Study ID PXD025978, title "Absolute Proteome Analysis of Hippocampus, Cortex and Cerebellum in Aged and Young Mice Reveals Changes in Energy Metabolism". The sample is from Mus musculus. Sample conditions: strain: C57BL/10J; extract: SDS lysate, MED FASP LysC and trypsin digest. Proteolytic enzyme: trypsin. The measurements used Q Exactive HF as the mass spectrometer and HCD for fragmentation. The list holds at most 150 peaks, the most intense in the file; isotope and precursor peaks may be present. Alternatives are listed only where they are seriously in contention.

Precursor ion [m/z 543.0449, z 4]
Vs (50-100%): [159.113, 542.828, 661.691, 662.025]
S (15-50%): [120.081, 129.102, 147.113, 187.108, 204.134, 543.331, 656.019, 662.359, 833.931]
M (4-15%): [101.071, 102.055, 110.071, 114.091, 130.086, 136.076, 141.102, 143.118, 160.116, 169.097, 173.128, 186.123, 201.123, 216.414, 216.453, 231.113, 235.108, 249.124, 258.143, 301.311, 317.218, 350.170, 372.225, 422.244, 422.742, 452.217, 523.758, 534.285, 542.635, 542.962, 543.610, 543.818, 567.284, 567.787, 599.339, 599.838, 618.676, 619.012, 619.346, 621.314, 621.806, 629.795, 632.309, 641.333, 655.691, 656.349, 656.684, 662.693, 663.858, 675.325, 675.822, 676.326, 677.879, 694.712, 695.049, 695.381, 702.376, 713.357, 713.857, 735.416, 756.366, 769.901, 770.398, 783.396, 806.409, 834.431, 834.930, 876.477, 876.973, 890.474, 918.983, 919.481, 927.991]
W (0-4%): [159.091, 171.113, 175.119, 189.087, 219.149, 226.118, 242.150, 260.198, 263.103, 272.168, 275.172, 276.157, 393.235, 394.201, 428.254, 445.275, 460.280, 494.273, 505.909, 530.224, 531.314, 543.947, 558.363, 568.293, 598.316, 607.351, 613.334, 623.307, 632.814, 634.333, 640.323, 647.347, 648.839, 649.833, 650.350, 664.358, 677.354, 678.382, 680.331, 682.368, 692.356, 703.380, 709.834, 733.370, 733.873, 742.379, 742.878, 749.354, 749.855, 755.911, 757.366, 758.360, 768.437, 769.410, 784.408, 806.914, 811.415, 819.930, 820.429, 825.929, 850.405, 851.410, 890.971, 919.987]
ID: SVEERDVINRSPTQLQLGK
Confidence in the match: very strong
PTMs: none | Molecular formula: C91H157N29O32 | Matched intensity: 43% | Measured neutral mass: 2168.150 Da | Order not fixed by the main ion series: E4-T13
Labelled peaks: 147.113 = y1 | 204.134 = y2 | 317.218 = y3 | 159.113 = y3^2+ | 445.275 = y4 | 558.363 = y5 | 618.676 = y16^3+ | 661.691 = y17^3+ | 694.712 = y18^3+ | 187.108 = b2 | 742.379 = b13^2+ | 806.409 = b14^2+ | 656.019 = b17^3+ | 129.102 = y1-H2O | 130.086 = y1-NH3 | 186.123 = y2-H2O | 428.254 = y4-NH3 | 169.097 = b2-H2O | 733.370 = b13-H2O^2+ | 143.118 = int. LG-CO | 171.113 = int. LG | 242.150 = int. QL | 530.224 = int. EERD | 101.071 = Q immonium | 102.055 = E immonium | 619.012 = y16^3+ isotope | 619.346 = y16^3+ 2nd isotope | 656.349 = b17^3+ isotope | 656.684 = b17^3+ 2nd isotope | 662.025 = y17^3+ isotope | 662.359 = y17^3+ 2nd isotope | 662.693 = y17^3+ 3rd isotope | 695.049 = y18^3+ isotope | 695.381 = y18^3+ 2nd isotope | 733.873 = b13-H2O^2+ isotope | 742.878 = b13^2+ isotope | 806.914 = b14^2+ isotope